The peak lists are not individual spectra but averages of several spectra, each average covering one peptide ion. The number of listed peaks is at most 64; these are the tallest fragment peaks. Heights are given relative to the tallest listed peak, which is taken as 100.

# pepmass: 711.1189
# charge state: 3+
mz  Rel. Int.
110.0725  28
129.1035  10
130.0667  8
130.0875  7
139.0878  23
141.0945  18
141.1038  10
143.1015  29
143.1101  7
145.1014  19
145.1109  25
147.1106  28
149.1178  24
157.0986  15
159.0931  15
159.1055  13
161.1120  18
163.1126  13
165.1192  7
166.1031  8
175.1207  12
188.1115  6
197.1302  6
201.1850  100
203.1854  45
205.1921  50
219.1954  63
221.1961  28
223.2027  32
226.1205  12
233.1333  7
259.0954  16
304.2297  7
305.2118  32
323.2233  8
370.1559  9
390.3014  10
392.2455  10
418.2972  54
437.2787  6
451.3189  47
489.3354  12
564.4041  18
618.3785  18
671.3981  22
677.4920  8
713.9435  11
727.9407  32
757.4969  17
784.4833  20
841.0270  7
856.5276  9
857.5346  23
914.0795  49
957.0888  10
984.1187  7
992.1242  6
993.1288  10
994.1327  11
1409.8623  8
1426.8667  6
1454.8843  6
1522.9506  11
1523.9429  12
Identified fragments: 418.2972 [b1+], 451.3189 [y1+], 305.2118 [intact tag], 727.9407 [b11++], 857.5346 [y13++], 671.3981 [b10++], 784.4833 [b12++], 564.4041 [y2+], 618.3785 [b3+], 757.4969 [y11++], 489.3354 [b2+], 390.3014 [a1+], 856.5276 [b5-NH3+], 677.4920 [y3+], 841.0270 [b13++], 437.2787 [b5++], 1426.8667 [a11+], 1454.8843 [b11+]
Peptide candidates: {"(+304.21)-IAEVRPQVSGIILK(+304.21)": "near certain, 99%"}
Monoisotopic mass: 2130.3350 Da
Protein match: Multidrug efflux pump subunit AcrA (acrA, P0AE06)

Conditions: Sample origin: Escherichia coli. Fragmentation by HCD.